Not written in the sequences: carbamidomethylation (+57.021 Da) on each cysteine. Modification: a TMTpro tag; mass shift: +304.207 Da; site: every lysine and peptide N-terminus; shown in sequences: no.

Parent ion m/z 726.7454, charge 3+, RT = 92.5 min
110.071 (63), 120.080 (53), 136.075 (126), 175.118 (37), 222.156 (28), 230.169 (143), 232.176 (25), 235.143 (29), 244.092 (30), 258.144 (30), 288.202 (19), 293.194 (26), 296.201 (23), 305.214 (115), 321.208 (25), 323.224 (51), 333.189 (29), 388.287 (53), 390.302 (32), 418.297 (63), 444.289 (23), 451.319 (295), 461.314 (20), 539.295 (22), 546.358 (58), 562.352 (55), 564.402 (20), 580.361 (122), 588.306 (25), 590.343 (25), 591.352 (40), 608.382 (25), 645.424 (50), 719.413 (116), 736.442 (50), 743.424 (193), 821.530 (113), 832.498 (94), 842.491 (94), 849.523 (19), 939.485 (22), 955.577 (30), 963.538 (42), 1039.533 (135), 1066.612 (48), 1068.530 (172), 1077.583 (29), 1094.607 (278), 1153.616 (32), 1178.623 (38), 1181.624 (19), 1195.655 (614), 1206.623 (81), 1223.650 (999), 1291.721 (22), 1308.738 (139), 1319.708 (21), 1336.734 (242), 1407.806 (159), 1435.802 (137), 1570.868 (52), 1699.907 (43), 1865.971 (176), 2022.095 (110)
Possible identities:
* RFQIMNEIVYEK | 0.99
Modifications: only the fixed ones | Precursor error: -0.9 ppm | Share of listed intensity explained: 73% | Backbone bonds with an ion: 10 of 11 | Organism: Mus musculus | Precursor neutral mass: 2177.214 Da
Fragment ions: 120.080 = immonium F | 136.075 = immonium Y | 244.092 = int(NE) | 305.214 = intact tag | 451.319 = y1 | 461.314 = b1 | 539.295 = b6-NH3 2+ | 562.352 = y2-H2O | 580.361 = y2 | 591.352 = b2-NH3 | 608.382 = b2 | 719.413 = b3-NH3 | 736.442 = b3 | 743.424 = y3 | 821.530 = a4 | 832.498 = b4-NH3 | 842.491 = y4 | 849.523 = b4 | 955.577 = y5 | 963.538 = b5-NH3 | 1066.612 = y6-H2O | 1077.583 = b6-NH3 | 1094.607 = b6 | 1181.624 = y7-NH3 | 1195.655 = a7 | 1206.623 = b7-NH3 | 1223.650 = b7 | 1308.738 = a8 | 1319.708 = b8-NH3 | 1336.734 = b8 | 1407.806 = a9 | 1435.802 = b9 | 1699.907 = y11-H2O

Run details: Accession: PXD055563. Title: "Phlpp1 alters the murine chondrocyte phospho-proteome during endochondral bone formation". The sample material stems from Mus musculus. Sample conditions: material: chondrocytes; extract: total protein (unenriched); fraction: 12. Proteins were proteolysed with trypsin. Data acquired on Orbitrap Fusion Lumos.